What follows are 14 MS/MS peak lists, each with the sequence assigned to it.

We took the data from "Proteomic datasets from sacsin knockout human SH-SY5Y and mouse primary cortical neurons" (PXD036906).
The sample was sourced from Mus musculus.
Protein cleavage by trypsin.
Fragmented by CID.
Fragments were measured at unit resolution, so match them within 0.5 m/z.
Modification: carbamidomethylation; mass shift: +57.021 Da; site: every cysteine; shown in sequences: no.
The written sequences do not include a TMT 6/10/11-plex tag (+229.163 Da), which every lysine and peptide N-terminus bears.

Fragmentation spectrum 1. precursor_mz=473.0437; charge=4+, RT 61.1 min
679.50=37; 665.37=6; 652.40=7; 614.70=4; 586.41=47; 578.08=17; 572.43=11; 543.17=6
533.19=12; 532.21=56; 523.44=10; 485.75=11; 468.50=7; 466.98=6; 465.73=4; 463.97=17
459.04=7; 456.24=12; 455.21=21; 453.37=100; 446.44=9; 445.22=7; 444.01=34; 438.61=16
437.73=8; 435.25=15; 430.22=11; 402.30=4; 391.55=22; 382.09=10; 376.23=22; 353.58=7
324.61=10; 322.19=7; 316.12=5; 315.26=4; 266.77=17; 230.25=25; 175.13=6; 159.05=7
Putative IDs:
1) RKVESLWPIFR (very high)
Mods: only the fixed ones
Observed mass: 1888.146 Da
Ion assignments: y1 175.13 | y2 322.19 | y3 435.25 | y4 532.21 | y4²⁺ 266.77 | b6²⁺ 586.41 | b6³⁺ 391.55 | b7²⁺ 679.50 | b7³⁺ 453.37 | b8³⁺ 485.75 | b9³⁺ 523.44 | b10³⁺ 572.43 | Imm-W 159.05 | y4 M+1 533.19

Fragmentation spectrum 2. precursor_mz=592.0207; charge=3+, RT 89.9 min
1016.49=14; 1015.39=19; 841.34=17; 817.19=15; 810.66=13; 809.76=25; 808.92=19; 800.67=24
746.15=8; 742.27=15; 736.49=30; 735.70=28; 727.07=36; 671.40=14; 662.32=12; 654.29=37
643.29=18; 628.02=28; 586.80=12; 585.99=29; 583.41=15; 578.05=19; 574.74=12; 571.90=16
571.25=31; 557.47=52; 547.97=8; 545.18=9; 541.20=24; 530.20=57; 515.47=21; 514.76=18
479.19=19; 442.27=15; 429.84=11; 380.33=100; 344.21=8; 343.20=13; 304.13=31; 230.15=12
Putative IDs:
1) KGDVVALLSEER (very high)
Mods: only the fixed ones
Observed mass: 1773.040 Da
Ion assignments: y2 304.13 | y6 746.15 | y7 817.19 | y9 1015.39 | b3²⁺ 380.33 | b4²⁺ 429.84 | b5²⁺ 479.19 | b6²⁺ 514.76 | b7²⁺ 571.25 | b8²⁺ 628.02 | b9²⁺ 671.40 | b10²⁺ 735.70 | b11²⁺ 800.67 | b3-NH3 742.27 | b4-NH3 841.34 | b9-H2O²⁺ 662.32 | b10-H2O²⁺ 727.07 | y9 M+1 1016.49

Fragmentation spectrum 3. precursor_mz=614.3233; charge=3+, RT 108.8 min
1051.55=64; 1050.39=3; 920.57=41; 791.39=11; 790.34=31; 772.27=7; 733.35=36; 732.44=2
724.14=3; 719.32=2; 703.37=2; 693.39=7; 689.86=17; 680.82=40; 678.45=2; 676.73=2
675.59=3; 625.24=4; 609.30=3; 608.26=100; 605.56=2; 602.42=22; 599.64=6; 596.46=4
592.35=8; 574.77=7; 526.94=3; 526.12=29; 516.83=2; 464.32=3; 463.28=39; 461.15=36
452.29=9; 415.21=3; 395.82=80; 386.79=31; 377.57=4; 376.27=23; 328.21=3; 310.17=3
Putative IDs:
1) DWFIEMPTESK (very high)
Mods: only the fixed ones
Observed mass: 1839.948 Da
Ion assignments: y1 376.27 | y2 463.28 | y3 592.35 | y4 693.39 | y5 790.34 | y5²⁺ 395.82 | y7 1050.39 | b3 678.45 | b5 920.57 | b6 1051.55 | b7²⁺ 574.77 | b8²⁺ 625.24 | b9²⁺ 689.86 | b10²⁺ 733.35 | y7-H2O²⁺ 516.83 | b9-H2O²⁺ 680.82 | y6²⁺ or b5²⁺ 461.15 | b6²⁺ or y7²⁺ 526.12 | p-H2O³⁺ 608.26 | y2 M+1 464.32

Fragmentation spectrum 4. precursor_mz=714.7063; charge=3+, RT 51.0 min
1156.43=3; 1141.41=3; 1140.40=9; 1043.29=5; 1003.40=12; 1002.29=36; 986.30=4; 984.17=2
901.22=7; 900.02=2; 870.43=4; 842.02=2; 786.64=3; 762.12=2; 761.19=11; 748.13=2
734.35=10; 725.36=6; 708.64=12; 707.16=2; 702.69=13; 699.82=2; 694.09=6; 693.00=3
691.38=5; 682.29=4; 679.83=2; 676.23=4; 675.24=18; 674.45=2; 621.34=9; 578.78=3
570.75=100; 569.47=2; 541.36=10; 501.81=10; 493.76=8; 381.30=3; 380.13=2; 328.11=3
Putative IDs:
1) VQFAPETPGPQPSAETTR (high)
Mods: only the fixed ones
Observed mass: 2141.097 Da
Ion assignments: y7 761.19 | y9 986.30 | y9²⁺ 493.76 | y10 1043.29 | y11 1140.40 | y11²⁺ 570.75 | y12²⁺ 621.34 | y14²⁺ 734.35 | b4 675.24 | b6 901.22 | b7 1002.29 | b7²⁺ 501.81 | b9 1156.43 | b9²⁺ 578.78 | b11²⁺ 691.38 | y14-H2O²⁺ 725.36 | b11-H2O²⁺ 682.29 | p-H2O³⁺ 708.64 | b4 M+1 676.23 | y7 M+1 762.12 | b7 M+1 1003.40 | y11 M+1 1141.41

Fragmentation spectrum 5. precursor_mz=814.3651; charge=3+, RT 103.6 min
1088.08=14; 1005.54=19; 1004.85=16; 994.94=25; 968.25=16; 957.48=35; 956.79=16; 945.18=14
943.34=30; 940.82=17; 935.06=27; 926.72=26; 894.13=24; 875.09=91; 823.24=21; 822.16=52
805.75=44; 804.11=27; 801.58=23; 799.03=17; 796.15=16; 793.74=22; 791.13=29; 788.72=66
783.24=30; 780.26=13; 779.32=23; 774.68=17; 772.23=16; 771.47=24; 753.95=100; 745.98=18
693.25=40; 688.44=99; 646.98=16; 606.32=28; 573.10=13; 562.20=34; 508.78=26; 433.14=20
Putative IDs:
1) VYNPQNAEDDMIEMEEER (high)
Mods: only the fixed ones
Observed mass: 2440.073 Da
Ion assignments: y3 433.14 | y4 562.20 | y5 693.25 | y6 822.16 | y13²⁺ 805.75 | b3 606.32 | b10²⁺ 688.44 | b11²⁺ 753.95 | b13²⁺ 875.09 | b15²⁺ 1004.85 | b12-H2O²⁺ 801.58 | y6 M+1 823.24

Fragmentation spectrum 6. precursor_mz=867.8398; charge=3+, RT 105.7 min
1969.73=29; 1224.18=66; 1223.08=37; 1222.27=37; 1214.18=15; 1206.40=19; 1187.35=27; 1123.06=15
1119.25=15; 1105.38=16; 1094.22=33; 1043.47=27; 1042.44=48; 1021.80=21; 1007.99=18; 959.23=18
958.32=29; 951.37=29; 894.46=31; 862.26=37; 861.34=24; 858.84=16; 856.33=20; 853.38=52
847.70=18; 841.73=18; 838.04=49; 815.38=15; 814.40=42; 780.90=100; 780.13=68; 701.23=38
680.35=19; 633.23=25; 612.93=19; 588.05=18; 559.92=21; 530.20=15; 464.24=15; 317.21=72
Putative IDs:
1) SVATLILDSLLQCPIDTRK (very high)
Mods: only the fixed ones
Observed mass: 2600.498 Da
Ion assignments: y3 633.23 | y5 861.34 | y6 958.32 | y7²⁺ 559.92 | y9²⁺ 680.35 | y11²⁺ 780.90 | y12²⁺ 838.04 | y13²⁺ 894.46 | y14²⁺ 951.37 | y15²⁺ 1007.99 | b4 588.05 | b5 701.23 | b6 814.40 | b7²⁺ 464.24 | b8 1042.44 | b10-H2O²⁺ 612.93 | y3²⁺ or b1 317.21 | b6 M+1 815.38 | y6 M+1 959.23 | b8 M+1 1043.47

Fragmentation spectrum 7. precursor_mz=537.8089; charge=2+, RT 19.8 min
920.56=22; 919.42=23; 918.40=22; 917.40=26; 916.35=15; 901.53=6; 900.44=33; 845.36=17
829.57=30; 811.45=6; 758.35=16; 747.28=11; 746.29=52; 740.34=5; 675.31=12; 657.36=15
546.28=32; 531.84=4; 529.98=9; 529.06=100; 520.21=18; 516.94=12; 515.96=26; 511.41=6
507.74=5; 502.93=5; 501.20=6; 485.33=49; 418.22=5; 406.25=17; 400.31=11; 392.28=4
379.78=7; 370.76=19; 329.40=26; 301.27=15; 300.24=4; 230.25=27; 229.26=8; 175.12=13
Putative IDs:
1) VAEQTAAR (very high)
Mods: only the fixed ones
Observed mass: 1073.603 Da
Ion assignments: y1 175.12 | y4 418.22 | y5 546.28 | y6 675.31 | y7 746.29 | b2 400.31 | b4 657.36 | b5 758.35 | b6 829.57 | b7 900.44 | y3-NH3 300.24 | b3-H2O 511.41 | b5-H2O 740.34 | b6-H2O 811.45 | a1 301.27 | a3 501.20 | y6-H2O²⁺ or b1 329.40 | p-H2O²⁺ 529.06 | y7 M+1 747.28 | b7 M+1 901.53

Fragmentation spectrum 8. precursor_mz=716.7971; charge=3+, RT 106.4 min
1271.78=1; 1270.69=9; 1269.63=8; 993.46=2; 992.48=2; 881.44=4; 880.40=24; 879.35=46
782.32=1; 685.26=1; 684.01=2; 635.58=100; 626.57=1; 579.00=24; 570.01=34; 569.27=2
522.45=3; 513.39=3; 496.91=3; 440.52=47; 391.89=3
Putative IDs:
1) AQVSTLLTLLPPPVLK (high)
Mods: only the fixed ones
Observed mass: 2147.369 Da
Ion assignments: y4 685.26 | y5 782.32 | y5²⁺ 391.89 | y6 879.35 | y6²⁺ 440.52 | y7 992.48 | y7²⁺ 496.91 | b8²⁺ 522.45 | b9²⁺ 579.00 | b10 1269.63 | b10²⁺ 635.58 | b11²⁺ 684.01 | b8-H2O²⁺ 513.39 | b9-H2O²⁺ 570.01 | y6 M+1 880.40 | y7 M+1 993.46

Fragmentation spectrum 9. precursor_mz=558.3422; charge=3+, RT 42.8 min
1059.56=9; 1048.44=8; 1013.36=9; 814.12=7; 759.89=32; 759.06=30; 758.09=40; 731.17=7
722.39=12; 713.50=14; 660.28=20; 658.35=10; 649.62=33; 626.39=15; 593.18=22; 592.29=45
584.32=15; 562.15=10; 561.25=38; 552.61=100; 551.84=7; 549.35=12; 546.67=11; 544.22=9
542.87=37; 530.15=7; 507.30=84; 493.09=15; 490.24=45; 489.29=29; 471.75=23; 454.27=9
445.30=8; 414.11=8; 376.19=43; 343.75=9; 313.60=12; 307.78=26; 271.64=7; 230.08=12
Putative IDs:
1) IRDQLSAVANK (very high)
Mods: only the fixed ones
Observed mass: 1672.005 Da
Ion assignments: y1 376.19 | y2 490.24 | y3 561.25 | y4 660.28 | y5 731.17 | y8 1059.56 | y8²⁺ 530.15 | b3²⁺ 307.78 | b6²⁺ 471.75 | b7 1013.36 | b7²⁺ 507.30 | b9²⁺ 592.29 | b10²⁺ 649.62 | y3-NH3 544.22 | p-H2O³⁺ 552.61 | y3 M+1 562.15

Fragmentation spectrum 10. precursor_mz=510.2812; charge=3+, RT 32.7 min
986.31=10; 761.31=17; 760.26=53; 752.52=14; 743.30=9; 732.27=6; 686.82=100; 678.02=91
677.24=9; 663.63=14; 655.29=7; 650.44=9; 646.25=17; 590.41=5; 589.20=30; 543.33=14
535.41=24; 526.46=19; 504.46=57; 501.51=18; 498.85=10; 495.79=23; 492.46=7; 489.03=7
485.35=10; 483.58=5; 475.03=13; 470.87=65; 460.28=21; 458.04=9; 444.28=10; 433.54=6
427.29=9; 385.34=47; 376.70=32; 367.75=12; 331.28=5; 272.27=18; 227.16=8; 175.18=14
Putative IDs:
1) TEEGNPEVLRR (very high)
Mods: only the fixed ones
Observed mass: 1527.822 Da
Ion assignments: y1 175.18 | y3 444.28 | y4 543.33 | y4²⁺ 272.27 | y6²⁺ 385.34 | y8²⁺ 470.87 | y9²⁺ 535.41 | b2 460.28 | b3 589.20 | b4 646.25 | b5 760.26 | b7 986.31 | b10²⁺ 678.02 | y3-NH3 427.29 | y5-NH3 655.29 | y9-H2O²⁺ or y4-NH3 526.46 | p-H2O³⁺ 504.46 | b5 M+1 761.31

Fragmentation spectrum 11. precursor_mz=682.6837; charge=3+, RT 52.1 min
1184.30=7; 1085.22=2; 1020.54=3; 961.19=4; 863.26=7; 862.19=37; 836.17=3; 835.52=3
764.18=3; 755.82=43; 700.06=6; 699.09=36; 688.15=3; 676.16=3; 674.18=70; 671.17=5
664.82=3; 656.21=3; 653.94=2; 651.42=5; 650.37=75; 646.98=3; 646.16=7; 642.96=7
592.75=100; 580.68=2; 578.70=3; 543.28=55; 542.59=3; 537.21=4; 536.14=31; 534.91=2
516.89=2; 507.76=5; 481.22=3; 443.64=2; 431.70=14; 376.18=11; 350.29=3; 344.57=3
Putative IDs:
1) QADNVEQAVYYCK (very high)
Mods: only the fixed ones
Observed mass: 2045.029 Da
Ion assignments: y1 376.18 | y2 536.14 | y3 699.09 | y4 862.19 | y4²⁺ 431.70 | y5 961.19 | y5²⁺ 481.22 | y6²⁺ 516.89 | b6²⁺ 443.64 | b8 1085.22 | b8²⁺ 543.28 | b9 1184.30 | b9²⁺ 592.75 | b10²⁺ 674.18 | b11²⁺ 755.82 | y2 M+1 537.21 | y3 M+1 700.06 | y4 M+1 863.26

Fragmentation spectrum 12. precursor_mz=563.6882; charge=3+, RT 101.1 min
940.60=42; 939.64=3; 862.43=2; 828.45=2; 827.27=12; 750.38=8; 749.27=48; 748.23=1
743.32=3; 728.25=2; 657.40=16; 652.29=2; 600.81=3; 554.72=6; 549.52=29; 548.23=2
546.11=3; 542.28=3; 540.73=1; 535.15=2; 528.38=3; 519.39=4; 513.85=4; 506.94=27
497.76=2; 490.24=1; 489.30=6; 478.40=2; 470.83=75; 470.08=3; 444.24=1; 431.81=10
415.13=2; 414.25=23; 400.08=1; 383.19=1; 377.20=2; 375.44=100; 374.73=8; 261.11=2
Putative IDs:
1) ALQWVIPYIK (very high)
Mods: only the fixed ones
Observed mass: 1688.043 Da
Ion assignments: y2 489.30 | y3 652.29 | y4 749.27 | y4²⁺ 375.44 | y5 862.43 | y5²⁺ 431.81 | b3 542.28 | b5 827.27 | b6 940.60 | b6²⁺ 470.83 | b7²⁺ 519.39 | b8²⁺ 600.81 | b9²⁺ 657.40 | b2 or b5²⁺ 414.25 | y2 M+1 490.24 | y4 M+1 750.38 | b5 M+1 828.45

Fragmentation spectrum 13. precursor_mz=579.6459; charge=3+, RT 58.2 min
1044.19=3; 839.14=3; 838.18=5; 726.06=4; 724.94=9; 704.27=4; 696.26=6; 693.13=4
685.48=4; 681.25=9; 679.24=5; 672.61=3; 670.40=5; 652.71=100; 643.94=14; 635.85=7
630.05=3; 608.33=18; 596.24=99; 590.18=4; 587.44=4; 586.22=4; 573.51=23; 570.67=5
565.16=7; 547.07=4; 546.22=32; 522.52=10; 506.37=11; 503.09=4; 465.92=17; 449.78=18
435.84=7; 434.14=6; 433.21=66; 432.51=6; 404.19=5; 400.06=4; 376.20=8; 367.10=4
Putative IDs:
1) DVEDGNANFLGK (very high)
Mods: only the fixed ones
Observed mass: 1735.916 Da
Ion assignments: y1 376.20 | y2 433.21 | y3 546.22 | y5²⁺ 404.19 | b7²⁺ 465.92 | b8²⁺ 522.52 | b9²⁺ 596.24 | b10²⁺ 652.71 | b11²⁺ 681.25 | b10-H2O²⁺ 643.94 | y2 M+1 434.14 | y3 M+1 547.07

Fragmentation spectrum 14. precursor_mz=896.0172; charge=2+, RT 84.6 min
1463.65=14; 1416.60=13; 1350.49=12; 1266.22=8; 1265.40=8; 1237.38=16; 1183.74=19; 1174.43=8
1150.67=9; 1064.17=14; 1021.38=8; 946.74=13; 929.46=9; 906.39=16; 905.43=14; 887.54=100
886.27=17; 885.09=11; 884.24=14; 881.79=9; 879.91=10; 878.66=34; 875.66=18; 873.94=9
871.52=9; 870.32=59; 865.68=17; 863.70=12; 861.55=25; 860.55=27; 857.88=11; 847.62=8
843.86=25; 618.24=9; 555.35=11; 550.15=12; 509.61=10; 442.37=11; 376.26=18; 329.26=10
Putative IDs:
1) VLLSEDTSGGNIK (high)
Mods: only the fixed ones
Observed mass: 1790.020 Da
Ion assignments: y1 376.26 | y7 905.43 | b1 329.26 | b2 442.37 | b3 555.35 | b6 886.27